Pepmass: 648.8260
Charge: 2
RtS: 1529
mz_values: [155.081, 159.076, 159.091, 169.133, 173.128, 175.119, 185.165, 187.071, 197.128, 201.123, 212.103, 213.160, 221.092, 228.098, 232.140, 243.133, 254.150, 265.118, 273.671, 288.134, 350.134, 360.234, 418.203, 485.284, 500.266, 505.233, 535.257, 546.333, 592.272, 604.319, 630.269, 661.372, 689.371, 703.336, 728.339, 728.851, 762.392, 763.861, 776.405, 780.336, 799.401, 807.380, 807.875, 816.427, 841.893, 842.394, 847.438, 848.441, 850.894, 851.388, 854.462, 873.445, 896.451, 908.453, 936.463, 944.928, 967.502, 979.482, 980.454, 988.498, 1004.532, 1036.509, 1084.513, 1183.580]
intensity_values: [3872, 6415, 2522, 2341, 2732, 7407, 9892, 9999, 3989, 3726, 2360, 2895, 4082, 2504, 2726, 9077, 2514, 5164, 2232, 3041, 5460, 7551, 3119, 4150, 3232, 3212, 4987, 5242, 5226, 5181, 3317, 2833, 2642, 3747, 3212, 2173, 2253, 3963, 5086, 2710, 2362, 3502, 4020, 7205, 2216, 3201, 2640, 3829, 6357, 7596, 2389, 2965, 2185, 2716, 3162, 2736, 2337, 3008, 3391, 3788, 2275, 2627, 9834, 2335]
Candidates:
1. YEKNPALYGEL	confident
PTMs: none
Chemical formula: C60H89N13O19
Cleavages seen: 6 of 10
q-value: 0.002
Peak assignments: y2-18 (243.133); a2 (265.118); b4 (535.257); b6 (703.336); y7 (762.392); b7-17 (799.401); b7 (816.427); b8 (979.482); y9 (1004.532); b9 (1036.509)

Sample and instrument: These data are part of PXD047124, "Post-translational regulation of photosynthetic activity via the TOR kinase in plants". Sample from Nicotiana benthamiana. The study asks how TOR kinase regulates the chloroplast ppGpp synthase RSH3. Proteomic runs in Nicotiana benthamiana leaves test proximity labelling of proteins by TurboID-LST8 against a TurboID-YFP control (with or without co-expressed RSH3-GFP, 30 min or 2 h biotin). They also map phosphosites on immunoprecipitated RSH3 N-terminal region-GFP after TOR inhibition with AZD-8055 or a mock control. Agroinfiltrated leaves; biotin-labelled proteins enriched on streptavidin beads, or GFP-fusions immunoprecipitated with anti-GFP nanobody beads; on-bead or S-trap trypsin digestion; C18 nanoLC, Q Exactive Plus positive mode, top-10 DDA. Digestion enzyme: trypsin. MS/MS fragmentation: HCD.